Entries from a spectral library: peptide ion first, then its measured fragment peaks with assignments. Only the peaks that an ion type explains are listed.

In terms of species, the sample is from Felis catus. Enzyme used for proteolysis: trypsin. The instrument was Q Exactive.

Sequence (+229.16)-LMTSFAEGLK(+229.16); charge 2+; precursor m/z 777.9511
1. 1212.649	79 <y9>
2. 1179.621	53 <b9>
3. 1081.605	66 <y8>
4. 1066.543	50 <b8>
5. 1009.525	70 <b7>
6. 980.561	50 <y7>
7. 880.482	65 <b6>
8. 809.441	67 <b5>
9. 768.944	78 <precursor-H2O++>
10. 746.464	84 <y5>
11. 675.429	78 <y4>
12. 662.375	71 <b4>
13. 575.342	62 <b3>
14. 546.382	146 <y3>
15. 474.295	118 <b2>
16. 376.276	425 <y1>
17. 343.254	219 <b1>
18. 315.259	124 <a1>
19. 230.170	1000 <cleaved tag>
20. 120.081	70 <imm. F>
Confidence: 99%

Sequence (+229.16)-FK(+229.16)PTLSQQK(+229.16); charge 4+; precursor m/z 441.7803
1. 615.368	178 <y3-NH3>
2. 566.860	178 <b6++>
3. 557.856	269 <b6-H2O++>
4. 523.345	372 <b5++>
5. 504.334	362 <y2>
6. 487.307	223 <y2-NH3>
7. 466.803	1000 <b4++>
8. 457.797	277 <b4-H2O++>
9. 416.276	47 <b3++>
10. 377.236	111 <b1>
11. 376.276	770 <y1>
12. 367.752	597 <b2++>
13. 244.157	57 <y2-NH3++>
14. 230.170	677 <cleaved tag>
15. 216.099	56 <internal-SQ>
16. 120.081	54 <imm. F>
17. 101.072	182 <imm. Q>
Confidence: 99%

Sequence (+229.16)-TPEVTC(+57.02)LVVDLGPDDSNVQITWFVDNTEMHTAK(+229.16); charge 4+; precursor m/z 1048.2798
1. 1521.769	192 <y11>
2. 1374.683	248 <y10>
3. 1367.651	194 <y22++>
4. 1343.714	410 <b10>
5. 1339.142	211 <y21++>
6. 1275.622	364 <y9>
7. 1160.594	270 <y8>
8. 1129.615	475 <b8>
9. 1046.558	164 <y7>
10. 1030.546	1000 <b7>
11. 917.461	895 <b6>
12. 904.944	203 <y13++>
13. 816.463	264 <y5>
14. 757.433	319 <b5>
15. 739.413	229 <b5-H2O>
16. 685.416	412 <y4>
17. 656.383	594 <b4>
18. 628.259	252 <internal-PDDSNV>
19. 557.313	538 <b3>
20. 548.362	439 <y3>
21. 447.313	318 <y2>
22. 376.277	335 <y1>
23. 331.218	251 <b1>
24. 328.113	179 <internal-PDD>
25. 230.170	338 <cleaved tag>
26. 159.092	192 <imm. W>
27. 133.043	406 <imm. C(cam)>
Confidence: 99%

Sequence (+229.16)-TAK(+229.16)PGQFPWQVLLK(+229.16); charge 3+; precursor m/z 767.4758
1. 1112.707	190 <y7>
2. 1041.644	105 <b6>
3. 849.998	116 <b11++>
4. 829.577	91 <y5>
5. 800.459	153 <b10++>
6. 736.427	101 <b9++>
7. 701.511	212 <y4>
8. 602.448	411 <y3>
9. 594.861	369 <b7++>
10. 521.327	469 <b6++>
11. 489.361	408 <y2>
12. 457.299	91 <b5++>
13. 412.199	102 <internal-PWQ>
14. 380.262	127 <b3++>
15. 376.276	792 <y1>
16. 284.141	122 <internal-PW>
17. 256.146	98 <internal-PW-CO>
18. 230.170	1000 <cleaved tag>
19. 159.092	226 <imm. W>
20. 120.081	522 <imm. F>
21. 101.072	158 <imm. Q>
Confidence: 99%